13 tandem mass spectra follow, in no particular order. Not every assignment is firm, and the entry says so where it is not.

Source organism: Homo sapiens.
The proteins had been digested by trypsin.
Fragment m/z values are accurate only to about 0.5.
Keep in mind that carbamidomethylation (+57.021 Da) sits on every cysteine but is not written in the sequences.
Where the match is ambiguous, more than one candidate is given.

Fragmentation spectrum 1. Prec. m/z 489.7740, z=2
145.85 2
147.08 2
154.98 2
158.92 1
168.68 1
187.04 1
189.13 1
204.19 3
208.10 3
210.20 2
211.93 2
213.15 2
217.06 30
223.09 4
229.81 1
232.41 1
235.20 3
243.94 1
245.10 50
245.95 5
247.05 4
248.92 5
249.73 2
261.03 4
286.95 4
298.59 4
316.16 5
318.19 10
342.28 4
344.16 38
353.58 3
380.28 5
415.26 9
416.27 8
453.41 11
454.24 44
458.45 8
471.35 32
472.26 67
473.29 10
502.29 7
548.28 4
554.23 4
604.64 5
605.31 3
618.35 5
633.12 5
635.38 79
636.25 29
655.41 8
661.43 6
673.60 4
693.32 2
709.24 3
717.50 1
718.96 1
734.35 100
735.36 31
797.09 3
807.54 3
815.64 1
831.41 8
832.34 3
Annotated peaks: none made
Possible identities: not identified
Precursor neutral mass: 977.533 Da

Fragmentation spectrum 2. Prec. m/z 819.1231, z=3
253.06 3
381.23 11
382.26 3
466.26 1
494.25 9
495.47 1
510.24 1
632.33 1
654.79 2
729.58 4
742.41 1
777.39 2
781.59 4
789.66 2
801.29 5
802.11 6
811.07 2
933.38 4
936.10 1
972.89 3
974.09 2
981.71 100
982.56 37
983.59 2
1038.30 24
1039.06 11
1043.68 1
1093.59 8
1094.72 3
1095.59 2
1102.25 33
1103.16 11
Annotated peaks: b2 253.06, b3 381.23, b3+i 382.26, b4 494.25, y17^2 933.38, y18^2 981.71, y19^2 1038.30, y20^2 1102.25
Possible identities:
1) [+26.0157]-LLQLPSTTIENISVSVHQPQPK	35%
Precursor neutral mass: 2454.347 Da

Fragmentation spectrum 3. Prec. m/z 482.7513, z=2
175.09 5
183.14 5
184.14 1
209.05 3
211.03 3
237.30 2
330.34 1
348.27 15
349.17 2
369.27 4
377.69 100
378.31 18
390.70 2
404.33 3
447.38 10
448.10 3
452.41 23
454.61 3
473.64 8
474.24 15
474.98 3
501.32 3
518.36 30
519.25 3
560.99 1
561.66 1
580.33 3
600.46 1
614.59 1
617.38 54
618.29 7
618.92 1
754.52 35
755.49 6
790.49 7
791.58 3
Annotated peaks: y1 175.09, b3 348.27, y6^2 377.69, y3 404.33, b4 447.38, y4-NH3 501.32, y4 518.36, y4+i 519.25, y5 617.38, y5+i 618.29, y6 754.52, y6+i 755.49, b7 790.49, b7+i 791.58
Possible identities:
1) [+26.0157]-ALHVNNDR	80%
Precursor neutral mass: 963.488 Da

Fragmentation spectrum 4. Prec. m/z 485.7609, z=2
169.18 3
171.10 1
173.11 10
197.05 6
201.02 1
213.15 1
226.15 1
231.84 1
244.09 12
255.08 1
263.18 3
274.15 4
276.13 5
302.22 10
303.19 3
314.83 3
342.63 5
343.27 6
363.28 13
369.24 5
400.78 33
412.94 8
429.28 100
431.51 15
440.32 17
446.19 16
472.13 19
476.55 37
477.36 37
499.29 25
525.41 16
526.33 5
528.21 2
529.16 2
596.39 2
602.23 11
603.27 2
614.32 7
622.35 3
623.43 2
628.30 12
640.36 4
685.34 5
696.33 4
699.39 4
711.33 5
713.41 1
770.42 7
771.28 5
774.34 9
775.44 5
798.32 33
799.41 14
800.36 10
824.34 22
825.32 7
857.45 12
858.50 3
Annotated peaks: none made
Possible identities: no reliable match
Precursor neutral mass: 969.507 Da

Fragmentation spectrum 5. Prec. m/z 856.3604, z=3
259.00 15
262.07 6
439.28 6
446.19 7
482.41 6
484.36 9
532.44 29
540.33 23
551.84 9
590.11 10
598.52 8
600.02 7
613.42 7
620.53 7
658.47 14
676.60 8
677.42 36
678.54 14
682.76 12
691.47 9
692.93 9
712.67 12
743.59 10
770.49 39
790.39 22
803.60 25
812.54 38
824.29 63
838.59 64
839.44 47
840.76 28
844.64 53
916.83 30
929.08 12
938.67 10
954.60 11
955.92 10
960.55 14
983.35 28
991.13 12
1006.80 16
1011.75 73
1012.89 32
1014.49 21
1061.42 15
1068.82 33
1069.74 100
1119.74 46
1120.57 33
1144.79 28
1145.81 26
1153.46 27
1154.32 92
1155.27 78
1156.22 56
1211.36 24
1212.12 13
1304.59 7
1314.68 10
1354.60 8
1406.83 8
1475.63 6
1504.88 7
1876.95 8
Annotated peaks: none made
Possible identities: unassigned
Precursor neutral mass: 2566.059 Da

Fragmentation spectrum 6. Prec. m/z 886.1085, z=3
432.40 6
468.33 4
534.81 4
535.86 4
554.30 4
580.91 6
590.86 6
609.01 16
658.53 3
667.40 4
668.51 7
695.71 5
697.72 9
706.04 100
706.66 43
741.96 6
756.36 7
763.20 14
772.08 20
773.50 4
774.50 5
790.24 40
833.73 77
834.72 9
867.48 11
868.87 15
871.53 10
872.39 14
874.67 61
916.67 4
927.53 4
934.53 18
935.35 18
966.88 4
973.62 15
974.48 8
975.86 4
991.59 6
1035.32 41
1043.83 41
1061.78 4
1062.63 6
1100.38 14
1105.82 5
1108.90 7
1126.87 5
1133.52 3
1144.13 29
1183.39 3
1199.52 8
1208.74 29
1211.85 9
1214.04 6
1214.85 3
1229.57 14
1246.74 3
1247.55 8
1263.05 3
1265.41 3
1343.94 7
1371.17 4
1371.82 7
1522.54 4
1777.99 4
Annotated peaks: y8^2 432.40, b5-NH3 554.30, y12^2 609.01, y14-NH3^2 697.72, y14^2 706.04, y22^3 763.20, y16^2 790.24, y17^2 833.73, y9 934.53, b8-H2O 973.62, b8-H2O+i 974.48, b8 991.59, y20^2 1043.83, y10 1062.63, y21^2 1100.38, b11-NH3 1229.57, b11 1246.74
Possible identities:
1) QLESLW[+31.9898]SDSPAPPGPQAGPPSRPPR	40%
Precursor neutral mass: 2655.304 Da

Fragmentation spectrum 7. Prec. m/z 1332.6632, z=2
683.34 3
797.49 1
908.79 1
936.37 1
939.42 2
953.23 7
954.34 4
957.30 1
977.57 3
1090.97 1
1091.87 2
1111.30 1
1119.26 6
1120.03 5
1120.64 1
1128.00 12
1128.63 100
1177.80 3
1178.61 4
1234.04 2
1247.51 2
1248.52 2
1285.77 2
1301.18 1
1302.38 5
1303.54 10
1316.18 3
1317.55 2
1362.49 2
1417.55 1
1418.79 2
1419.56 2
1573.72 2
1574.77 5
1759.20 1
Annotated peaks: y9 977.57, y21^2 1128.00, y22^2 1177.80, b11 1247.51, b11+i 1248.52, b12 1362.49, y15 1573.72
Possible identities:
1) FYVPPTQE[+14.0157]DGVDPVEAFAQNVLSK	30%
2) FYVPPTQED[+14.0157]GVDPVEAFAQNVLSK	10%
The site of the modification is ambiguous.
Precursor neutral mass: 2663.312 Da

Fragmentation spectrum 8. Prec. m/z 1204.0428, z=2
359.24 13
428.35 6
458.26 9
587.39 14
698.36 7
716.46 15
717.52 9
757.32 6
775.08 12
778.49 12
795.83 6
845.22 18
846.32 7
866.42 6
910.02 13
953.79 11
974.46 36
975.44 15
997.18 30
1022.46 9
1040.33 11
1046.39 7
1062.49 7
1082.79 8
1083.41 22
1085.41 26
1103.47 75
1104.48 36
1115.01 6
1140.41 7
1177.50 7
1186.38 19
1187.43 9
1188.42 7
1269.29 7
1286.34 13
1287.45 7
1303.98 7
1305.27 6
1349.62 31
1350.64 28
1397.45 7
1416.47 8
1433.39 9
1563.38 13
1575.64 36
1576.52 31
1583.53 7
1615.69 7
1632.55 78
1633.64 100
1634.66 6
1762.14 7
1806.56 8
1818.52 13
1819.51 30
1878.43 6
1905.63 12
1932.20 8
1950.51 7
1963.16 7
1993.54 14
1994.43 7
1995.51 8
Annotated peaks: y3 359.24, y4 458.26, y5 587.39, y6-H2O 698.36, y6 716.46, y6+i 717.52, b8-H2O 757.32, b8 775.08, y7 845.22, y7+i 846.32, y16^2 910.02, y17^2 953.79, y8 974.46, y8+i 975.44, y18^2 997.18, b11-H2O 1040.33, y20^2 1083.41, y9-H2O 1085.41, y9 1103.47, y9+i 1104.48, a12 1177.50, b13-H2O 1286.34, y11 1349.62, y11+i 1350.64, b14-NH3 1416.47, b14 1433.39, y13 1575.64, y13+i 1576.52, y14-NH3 1615.69, y14 1632.55, y16 1818.52, y17 1905.63
Possible identities:
1) Q[+0.9840]LGDSSGEGPEFVEEEEEVALR	80%
Precursor neutral mass: 2406.071 Da

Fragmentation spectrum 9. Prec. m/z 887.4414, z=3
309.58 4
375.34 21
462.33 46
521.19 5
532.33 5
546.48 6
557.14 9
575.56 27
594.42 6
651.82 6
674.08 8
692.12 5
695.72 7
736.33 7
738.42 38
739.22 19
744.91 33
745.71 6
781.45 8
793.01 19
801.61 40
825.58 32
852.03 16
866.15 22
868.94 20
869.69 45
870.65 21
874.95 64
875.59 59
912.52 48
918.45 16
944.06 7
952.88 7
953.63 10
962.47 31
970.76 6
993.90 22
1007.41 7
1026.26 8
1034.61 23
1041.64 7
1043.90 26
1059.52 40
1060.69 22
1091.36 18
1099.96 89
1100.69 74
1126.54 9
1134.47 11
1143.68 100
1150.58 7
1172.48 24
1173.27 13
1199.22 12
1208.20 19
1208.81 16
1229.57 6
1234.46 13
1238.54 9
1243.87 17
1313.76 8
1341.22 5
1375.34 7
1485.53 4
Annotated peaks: y3 375.34, y4 462.33, y5 575.56, b12^2 695.72, y6 738.42, y6+i 739.22, b13^2 744.91, b14^2 801.61, y7 825.58, b15-H2O^2 866.15, b15^2 874.95, y8 912.52, b16^2 918.45, b17^2 962.47, y17^2 993.90, b18-H2O^2 1034.61, y9-H2O 1041.64, b18^2 1043.90, y9 1059.52, y9+i 1060.69, b19-H2O^2 1091.36, b19^2 1099.96, b20^2 1143.68, y10 1172.48, b21-H2O^2 1199.22, b21^2 1208.20, y21^2 1238.54, b22^2 1243.87
Possible identities:
1) GQFQGRPVSVW[+31.9898]DVLFSSYLSEAR	85%
Taxon: Homo sapiens | Precursor neutral mass: 2659.302 Da

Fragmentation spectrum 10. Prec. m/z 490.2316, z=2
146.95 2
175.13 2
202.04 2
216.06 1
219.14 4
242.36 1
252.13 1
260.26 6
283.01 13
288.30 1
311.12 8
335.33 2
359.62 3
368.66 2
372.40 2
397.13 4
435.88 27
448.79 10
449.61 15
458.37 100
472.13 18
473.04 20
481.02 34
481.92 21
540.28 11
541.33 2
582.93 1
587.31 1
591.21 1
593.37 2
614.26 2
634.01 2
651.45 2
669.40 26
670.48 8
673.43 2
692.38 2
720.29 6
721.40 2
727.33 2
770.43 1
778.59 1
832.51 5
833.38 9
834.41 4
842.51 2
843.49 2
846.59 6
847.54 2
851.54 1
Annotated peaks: y2 260.26, a2 283.01, b2 311.12, precursor-H2O^2 481.02, y4 540.28, y4+i 541.33, y5-H2O 651.45, y5 669.40, y5+i 670.48, a5 692.38, b5 720.29, b5+i 721.40, y6 832.51, b6 833.38, b6+i 834.41
Possible identities:
1) M[+15.9949]YEE[+14.0157]HLK	85%
Taxon: Homo sapiens | Precursor neutral mass: 978.449 Da

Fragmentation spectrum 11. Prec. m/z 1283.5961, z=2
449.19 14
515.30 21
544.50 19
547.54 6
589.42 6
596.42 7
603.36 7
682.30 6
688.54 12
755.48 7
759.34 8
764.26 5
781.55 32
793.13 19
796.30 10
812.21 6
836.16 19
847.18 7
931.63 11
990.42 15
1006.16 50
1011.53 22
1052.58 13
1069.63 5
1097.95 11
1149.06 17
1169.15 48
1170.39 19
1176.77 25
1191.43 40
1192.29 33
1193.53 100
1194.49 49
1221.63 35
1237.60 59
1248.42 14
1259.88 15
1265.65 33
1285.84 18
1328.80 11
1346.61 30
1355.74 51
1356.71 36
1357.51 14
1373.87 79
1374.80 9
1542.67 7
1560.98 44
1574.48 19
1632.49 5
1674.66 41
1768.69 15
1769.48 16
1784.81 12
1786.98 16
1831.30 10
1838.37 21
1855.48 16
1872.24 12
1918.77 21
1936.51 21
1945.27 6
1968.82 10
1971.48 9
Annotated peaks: y3-NH3 449.19, y6-NH3 764.26, y6 781.55, y10 1193.53, y10+i 1194.49, b12-H2O 1355.74, b12 1373.87, b12+i 1374.80, y13-H2O 1542.67, y13 1560.98, y14 1674.66, b16-NH3 1768.69, y16 1918.77
Possible identities:
1) SVSLTCMINGFYPSDISVEW[+3.9949]EK	35%
Precursor neutral mass: 2565.178 Da

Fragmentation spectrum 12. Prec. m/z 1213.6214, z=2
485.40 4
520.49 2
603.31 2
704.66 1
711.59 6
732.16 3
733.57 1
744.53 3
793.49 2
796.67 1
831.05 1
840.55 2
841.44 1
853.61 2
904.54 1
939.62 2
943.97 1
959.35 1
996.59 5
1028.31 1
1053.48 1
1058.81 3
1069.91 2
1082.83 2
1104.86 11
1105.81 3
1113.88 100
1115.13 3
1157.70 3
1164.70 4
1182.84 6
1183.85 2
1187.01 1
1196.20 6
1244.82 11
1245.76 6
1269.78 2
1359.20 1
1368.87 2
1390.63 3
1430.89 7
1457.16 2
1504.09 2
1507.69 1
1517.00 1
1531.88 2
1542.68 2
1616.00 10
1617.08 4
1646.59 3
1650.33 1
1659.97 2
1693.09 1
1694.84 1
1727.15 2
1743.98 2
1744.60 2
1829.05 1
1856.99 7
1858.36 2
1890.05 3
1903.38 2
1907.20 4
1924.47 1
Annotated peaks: y3 485.40, y5 711.59, b11 996.59, y7 1058.81, y20-H2O^2 1104.86, y20^2 1113.88, y8 1157.70, b13 1182.84, b13+i 1183.85, y9 1244.82, y9+i 1245.76, b14 1269.78, b15 1368.87, y11 1430.89, y13 1616.00, y13+i 1617.08, y14 1743.98, b18 1829.05, y15 1856.99
Possible identities:
1) VTPGSGALQGQSVSVW[+31.9898]ELLFYR	90%
Taxon: Homo sapiens | Precursor neutral mass: 2425.228 Da

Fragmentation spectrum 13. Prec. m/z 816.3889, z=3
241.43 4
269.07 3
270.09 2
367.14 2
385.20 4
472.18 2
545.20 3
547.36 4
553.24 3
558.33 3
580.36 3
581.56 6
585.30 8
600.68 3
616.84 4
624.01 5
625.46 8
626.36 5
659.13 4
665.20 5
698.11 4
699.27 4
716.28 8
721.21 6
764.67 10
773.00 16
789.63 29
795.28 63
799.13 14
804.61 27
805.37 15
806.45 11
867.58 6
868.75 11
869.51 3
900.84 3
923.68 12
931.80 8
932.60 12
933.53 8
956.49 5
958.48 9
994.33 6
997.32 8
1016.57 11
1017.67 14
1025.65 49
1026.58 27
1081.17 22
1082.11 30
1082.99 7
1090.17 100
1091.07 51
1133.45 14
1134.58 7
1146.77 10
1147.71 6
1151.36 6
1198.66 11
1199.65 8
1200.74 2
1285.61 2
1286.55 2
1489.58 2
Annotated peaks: b2 269.07, y3-H2O 367.14, y3 385.20, y9^2 553.24, y5 585.30, y11^2 625.46, y17^3 665.20, y6 716.28, y20^3 764.67, b16^2 931.80, y16^2 932.60, b8 956.49, y8 958.48, y18-H2O^2 1016.57, y18^2 1025.65, y19-H2O^2 1081.17, y19^2 1090.17, y20^2 1146.77, b20^2 1151.36, b10 1198.66, b10+i 1199.65, b11 1285.61, b13 1489.58
Possible identities:
1) [+42.0106]-LLEGEESRLESGM[+15.9949]QNMSIHTK	85%
Taxon: Homo sapiens | Precursor neutral mass: 2446.145 Da